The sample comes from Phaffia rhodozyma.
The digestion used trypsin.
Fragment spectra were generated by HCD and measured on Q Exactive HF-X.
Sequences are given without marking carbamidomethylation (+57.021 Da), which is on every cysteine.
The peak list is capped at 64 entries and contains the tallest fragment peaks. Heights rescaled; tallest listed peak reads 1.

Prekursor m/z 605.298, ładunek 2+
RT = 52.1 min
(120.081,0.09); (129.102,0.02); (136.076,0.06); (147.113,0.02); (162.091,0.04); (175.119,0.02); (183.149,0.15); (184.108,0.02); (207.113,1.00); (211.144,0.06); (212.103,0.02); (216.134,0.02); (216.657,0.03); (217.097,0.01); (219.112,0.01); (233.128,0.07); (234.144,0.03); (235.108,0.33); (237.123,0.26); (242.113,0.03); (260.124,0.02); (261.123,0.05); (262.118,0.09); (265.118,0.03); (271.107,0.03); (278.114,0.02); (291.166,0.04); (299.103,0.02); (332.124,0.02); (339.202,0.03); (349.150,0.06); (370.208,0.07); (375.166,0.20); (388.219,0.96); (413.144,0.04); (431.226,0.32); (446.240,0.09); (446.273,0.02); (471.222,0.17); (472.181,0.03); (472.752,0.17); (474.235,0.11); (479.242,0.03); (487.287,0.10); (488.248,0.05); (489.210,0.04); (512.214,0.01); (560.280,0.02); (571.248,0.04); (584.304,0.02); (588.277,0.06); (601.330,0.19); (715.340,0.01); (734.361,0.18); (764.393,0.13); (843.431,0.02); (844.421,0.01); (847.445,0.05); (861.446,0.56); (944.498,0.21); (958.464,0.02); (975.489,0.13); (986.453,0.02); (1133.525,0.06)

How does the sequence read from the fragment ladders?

The precursor's neutral mass is 1208.581 Da, given m/z 605.298 and charge 2+.

From a start of water plus a proton (19.018), the y ions read from the C-terminal end:
y1 147.113: +128.095 = K
y2 234.144: +87.031 = S
y3 291.166: +57.022 = G
y4 388.219: +97.053 = P
y5 487.287: +99.068 = V
y6 601.330: +114.043 = N
y7 764.393: +163.063 = Y
y8 861.446: +97.053 = P
y9 975.489: +114.043 = N
Subtract the last y ion from the whole peptide (MH+): 234.10 = maybe A + Y, or F + S, or H + P; order not shown

Stepping through the b ions from the N-terminus, beginning from a proton (1.007):
b2 235.108: +234.101 = maybe A + Y, or F + S, or H + P; order not shown
b3 349.150: +114.042 = N

So far the sequence reads <234.101>NPYNVPGSK, with masses in place of the unread parts.

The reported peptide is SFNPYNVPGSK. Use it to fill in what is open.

Gap 234.101 -> SF (234.100)
Peptide mass: 1208.583 Da (calculated).

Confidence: 0.99
Annotated peaks: {"a2": 207.113, "y4": 388.219, "y8": 861.446, "b2": 235.108, "y8++": 431.226, "internal NPY": 375.166, "y6": 601.330, "y9": 975.489, "y7": 764.393, "internal PYNV": 474.235, "y5": 487.287, "Imm-F": 120.081, "internal FN": 262.118, "internal PY-CO": 233.128, "y4-H2O": 370.208, "Imm-Y": 136.076, "b3": 349.150, "internal PY": 261.123, "y9++": 488.248, "internal NPYN": 489.210, "y3": 291.166, "internal PGS": 242.113, "y2": 234.144, "y9-H2O++": 479.242, "b3-NH3": 332.124, "y1-H2O": 129.102, "internal NP": 212.103, "y1": 147.113, "internal YN": 278.114, "y2-H2O": 216.134, "y8-H2O": 843.431, "y9-NH3": 958.464, "internal NP-CO": 184.108, "y6-NH3": 584.304, "y8-NH3": 844.421, "b2-H2O": 217.097}